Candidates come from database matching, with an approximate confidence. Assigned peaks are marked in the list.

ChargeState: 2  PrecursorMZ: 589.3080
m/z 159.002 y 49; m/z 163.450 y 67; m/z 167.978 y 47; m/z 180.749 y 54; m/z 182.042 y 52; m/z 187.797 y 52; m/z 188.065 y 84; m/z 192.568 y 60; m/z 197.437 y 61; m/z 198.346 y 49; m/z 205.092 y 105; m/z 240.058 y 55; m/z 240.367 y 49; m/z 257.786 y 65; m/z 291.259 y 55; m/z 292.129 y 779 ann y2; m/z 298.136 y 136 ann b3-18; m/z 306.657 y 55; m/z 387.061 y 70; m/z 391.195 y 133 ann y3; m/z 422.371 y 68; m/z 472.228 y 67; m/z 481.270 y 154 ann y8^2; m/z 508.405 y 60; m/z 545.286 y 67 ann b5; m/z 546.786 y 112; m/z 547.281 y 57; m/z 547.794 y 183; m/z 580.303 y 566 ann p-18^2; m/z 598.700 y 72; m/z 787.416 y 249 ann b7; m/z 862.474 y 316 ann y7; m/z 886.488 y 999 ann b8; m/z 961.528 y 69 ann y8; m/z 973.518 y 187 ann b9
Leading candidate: DTVTKELVSW [99%]
Modified residues: none
Explained intensity: 69%
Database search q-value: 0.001
Organism: Homo sapiens

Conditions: Material from Homo sapiens was analysed. The sample: material: peripheral blood mononuclear cells; clinical group: acute myeloid leukemia; extract: HLA-bound peptides (immunoprecipitation). Was there a digestion step? No, the peptides were measured without protease treatment. The fragments were produced by CID.